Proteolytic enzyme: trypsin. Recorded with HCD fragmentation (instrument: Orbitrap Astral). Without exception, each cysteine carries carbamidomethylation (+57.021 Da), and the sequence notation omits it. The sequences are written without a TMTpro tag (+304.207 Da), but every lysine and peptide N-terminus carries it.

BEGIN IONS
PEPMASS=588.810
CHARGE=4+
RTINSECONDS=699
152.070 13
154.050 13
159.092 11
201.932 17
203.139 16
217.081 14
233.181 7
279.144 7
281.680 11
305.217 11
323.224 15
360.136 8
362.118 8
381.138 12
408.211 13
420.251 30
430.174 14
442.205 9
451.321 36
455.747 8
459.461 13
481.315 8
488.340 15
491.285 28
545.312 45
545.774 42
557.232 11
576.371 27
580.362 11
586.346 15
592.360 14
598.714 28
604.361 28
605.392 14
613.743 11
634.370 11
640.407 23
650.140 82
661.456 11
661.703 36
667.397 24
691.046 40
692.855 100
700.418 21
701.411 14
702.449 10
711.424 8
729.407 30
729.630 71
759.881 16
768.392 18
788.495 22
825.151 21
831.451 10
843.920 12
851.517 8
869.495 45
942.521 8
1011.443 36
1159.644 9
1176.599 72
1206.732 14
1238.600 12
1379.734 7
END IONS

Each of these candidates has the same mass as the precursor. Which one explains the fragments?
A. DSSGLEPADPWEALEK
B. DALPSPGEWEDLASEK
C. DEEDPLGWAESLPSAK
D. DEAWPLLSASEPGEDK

DALPSPGEWEDLASEK (B). Per candidate, the matched b and y ions number 2 for A, 8 for B, 1 for C and 1 for D.

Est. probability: 99%
Fragment annotation:
  451.321 y1+
  491.285 b2+
  604.361 b3+
  576.371 a3+
  667.397 y3+
  586.346 b3-H2O+
  701.411 b4+
  159.092 immonium W
  580.362 y2+
  305.217 tag ion
  281.680 y2-H2O++
  851.517 y5+
  942.521 b7+